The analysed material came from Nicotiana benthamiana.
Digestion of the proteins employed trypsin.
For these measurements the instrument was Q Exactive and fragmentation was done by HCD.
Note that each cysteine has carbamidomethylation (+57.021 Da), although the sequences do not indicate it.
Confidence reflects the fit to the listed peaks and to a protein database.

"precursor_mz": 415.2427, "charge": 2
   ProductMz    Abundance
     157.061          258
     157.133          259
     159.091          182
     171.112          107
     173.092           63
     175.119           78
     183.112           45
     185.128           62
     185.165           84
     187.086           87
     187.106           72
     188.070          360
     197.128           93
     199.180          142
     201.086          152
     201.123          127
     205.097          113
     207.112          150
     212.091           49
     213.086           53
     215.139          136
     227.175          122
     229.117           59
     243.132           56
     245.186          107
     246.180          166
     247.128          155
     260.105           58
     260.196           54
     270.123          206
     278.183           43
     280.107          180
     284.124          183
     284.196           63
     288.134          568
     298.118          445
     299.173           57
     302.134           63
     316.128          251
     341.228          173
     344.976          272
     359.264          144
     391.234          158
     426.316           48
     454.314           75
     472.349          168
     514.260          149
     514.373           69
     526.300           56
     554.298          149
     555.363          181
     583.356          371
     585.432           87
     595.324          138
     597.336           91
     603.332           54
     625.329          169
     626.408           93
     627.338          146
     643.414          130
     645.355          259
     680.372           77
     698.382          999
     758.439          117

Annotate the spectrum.
247.128 (y2 +DL) | 645.355 (y5 +RLE) | 758.439 (y6 +L) | 185.128 (b2 +AL) | 341.228 (b3 +R) | 454.314 (b4 +L) | 583.356 (b5 +E) | 698.382 (b6 +D) | 229.117 (y2-H2O) | 627.338 (y5-H2O) | 680.372 (b6-H2O) | 157.133 (a2) | 426.316 (a4) | 555.363 (a5) | 514.260 (RLED internal)

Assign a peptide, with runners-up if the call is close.
ALRLEDL (secure)